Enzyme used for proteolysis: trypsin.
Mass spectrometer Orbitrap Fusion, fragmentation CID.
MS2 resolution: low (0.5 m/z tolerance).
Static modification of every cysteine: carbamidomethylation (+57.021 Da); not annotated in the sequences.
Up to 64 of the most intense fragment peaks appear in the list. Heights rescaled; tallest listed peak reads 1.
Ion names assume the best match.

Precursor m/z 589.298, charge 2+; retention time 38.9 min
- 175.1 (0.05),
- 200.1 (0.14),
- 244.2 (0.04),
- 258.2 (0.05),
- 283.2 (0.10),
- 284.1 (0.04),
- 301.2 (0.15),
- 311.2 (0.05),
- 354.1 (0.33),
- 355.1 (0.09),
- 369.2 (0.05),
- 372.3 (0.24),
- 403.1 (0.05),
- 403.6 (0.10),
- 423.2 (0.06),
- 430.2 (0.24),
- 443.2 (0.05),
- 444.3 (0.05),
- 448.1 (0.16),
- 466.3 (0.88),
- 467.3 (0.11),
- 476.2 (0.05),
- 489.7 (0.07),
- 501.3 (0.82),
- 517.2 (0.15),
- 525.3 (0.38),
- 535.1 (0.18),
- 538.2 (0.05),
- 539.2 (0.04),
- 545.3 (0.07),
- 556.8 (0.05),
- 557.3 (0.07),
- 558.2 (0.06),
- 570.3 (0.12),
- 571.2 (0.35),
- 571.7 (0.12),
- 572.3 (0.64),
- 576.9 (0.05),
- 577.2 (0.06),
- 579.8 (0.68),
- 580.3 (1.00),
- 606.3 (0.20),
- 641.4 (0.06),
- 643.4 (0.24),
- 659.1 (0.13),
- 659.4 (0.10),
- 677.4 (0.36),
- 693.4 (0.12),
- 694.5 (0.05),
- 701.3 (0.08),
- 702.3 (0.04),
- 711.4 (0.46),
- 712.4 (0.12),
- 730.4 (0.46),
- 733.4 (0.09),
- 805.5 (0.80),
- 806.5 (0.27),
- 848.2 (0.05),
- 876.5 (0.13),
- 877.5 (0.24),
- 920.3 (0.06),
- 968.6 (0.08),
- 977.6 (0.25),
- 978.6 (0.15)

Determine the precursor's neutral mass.
The value is 1176.581 Da, the product of (m/z − 1.00728) and 2.

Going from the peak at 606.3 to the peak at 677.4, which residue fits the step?
The match is alanine (A): gap 71.1, residue mass 71.0.

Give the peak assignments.
175.1 y1 | 200.1 b3 | 283.2 b4-H2O | 301.2 b4 | 430.2 b5-H2O | 448.1 b5 | 489.7 y10²⁺ | 501.3 y5 | 517.2 b6-H2O | 525.3 y11²⁺ | 572.3 y6 | 580.3 p-H2O²⁺ | 606.3 b7 | 643.4 y7 | 677.4 b8 | 730.4 y8 | 877.5 y9 | 978.6 y10

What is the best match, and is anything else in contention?
1. GAATFSAAPSAAR, 99%

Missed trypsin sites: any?
Count: 0.

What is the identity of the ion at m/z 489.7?
m/z 489.7: y10²⁺, the last 10 residues (TFSAAPSAAR), charge 2+.

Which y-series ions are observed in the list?
y1, y5, y6, y7, y8, y9, y10 and y11.